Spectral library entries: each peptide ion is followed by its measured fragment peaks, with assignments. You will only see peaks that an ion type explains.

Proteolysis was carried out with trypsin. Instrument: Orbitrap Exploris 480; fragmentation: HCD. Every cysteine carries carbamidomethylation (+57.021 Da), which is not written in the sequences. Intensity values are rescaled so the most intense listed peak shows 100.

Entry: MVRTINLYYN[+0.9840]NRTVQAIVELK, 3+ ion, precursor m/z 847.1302
129.102	37	y1-H2O
130.086	27	y1-NH3
136.076	20	imm Y
147.113	52	y1
229.118	7	VE internal
242.186	6	y2-H2O
260.196	52	y2
371.228	16	y3-H2O
389.239	13	y3
488.307	12	y4
635.877	78	y11(2+)
693.391	5	y12(2+)
715.392	6	b6
828.476	12	b7
841.127	5	precursor-H2O(3+)
870.448	6	b14(2+)
870.948	7	b14(2+) iso1
934.477	17	b15(2+)
969.997	58	b16(2+)
991.540	10	b8
1026.538	57	b17(2+)
1076.073	33	b18(2+)
1140.594	100	b19(2+)
1154.602	8	b9
1197.137	18	b20(2+)
1269.629	87	b10
Confidence: 99%